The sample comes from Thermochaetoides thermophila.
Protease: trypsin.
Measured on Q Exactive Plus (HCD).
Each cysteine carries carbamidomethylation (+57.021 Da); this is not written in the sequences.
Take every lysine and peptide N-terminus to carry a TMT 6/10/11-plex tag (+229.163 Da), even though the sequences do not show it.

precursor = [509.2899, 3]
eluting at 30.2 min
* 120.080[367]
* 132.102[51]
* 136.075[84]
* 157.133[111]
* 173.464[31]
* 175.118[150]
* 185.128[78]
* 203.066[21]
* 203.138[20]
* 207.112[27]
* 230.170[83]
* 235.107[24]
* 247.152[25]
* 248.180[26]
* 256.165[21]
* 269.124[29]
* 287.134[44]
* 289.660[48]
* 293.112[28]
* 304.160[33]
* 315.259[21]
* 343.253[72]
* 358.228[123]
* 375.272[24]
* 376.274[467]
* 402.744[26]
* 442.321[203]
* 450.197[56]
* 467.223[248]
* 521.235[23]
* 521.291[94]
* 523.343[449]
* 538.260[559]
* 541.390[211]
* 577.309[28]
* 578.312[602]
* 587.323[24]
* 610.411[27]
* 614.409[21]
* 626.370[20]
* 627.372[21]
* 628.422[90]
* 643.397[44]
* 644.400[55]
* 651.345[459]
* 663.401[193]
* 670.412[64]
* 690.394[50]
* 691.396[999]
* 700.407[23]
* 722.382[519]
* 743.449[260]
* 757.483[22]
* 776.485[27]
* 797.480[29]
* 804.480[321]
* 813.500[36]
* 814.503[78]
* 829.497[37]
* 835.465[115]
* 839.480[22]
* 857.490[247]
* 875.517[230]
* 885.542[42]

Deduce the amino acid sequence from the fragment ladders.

For the precursor at m/z 509.2899 in charge state 3+, the neutral mass is 1524.848 Da.

y ions, from the C-terminus, starting at water plus a proton (19.018):
y1 175.118: +156.100 = R
y2 304.160: +129.042 = E
y3 467.223: +163.063 = Y
y4 538.260: +71.037 = A
y5 651.345: +113.085 = L/I
y6 722.382: +71.037 = A
y7 835.465: +113.083 = L/I
MH+ exceeds the last y ion by 690.39, corresponding to a gap of unknown composition

b ions: N-terminus first, starting mass one proton (1.007):
b1 358.228: +357.221 = Q with the terminal +229.16
b2 521.291: +163.063 = Y
b3 578.312: +57.021 = G
b4 691.396: +113.084 = L/I
b5 804.480: +113.084 = L/I
b6 875.517: +71.037 = A

Sequence matched: QYGLLALAYER (theoretical mass 1524.850 Da). The steps do not tell L from I, so the letters chosen there are not shown by the ladders.

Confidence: confident
What each peak is:
175.118 y1+
304.160 y2+
467.223 y3+
538.260 y4+
651.345 y5+
722.382 y6+
835.465 y7+
358.228 b1+
521.291 b2+
578.312 b3+
691.396 b4+
804.480 b5+
875.517 b6+
287.134 y2-NH3+
450.197 y3-NH3+
521.235 y4-NH3+
663.401 a4+
776.485 a5+
157.133 int LA-CO
185.128 int LA
207.112 int AY-CO
235.107 int AY
256.165 int ALA
293.112 int YE
136.075 immonium Y
230.170 cleaved tag
Further peaks fit a co-eluting peptide: LVVSDNFFK, charge 3, m/z 509.64; its peaks: y1+ 376.274, b2+ 442.321, y2+ 523.343, b3+ 541.390, b4+ 628.422, y3+ 670.412, b5+ 743.449, b6+ 857.490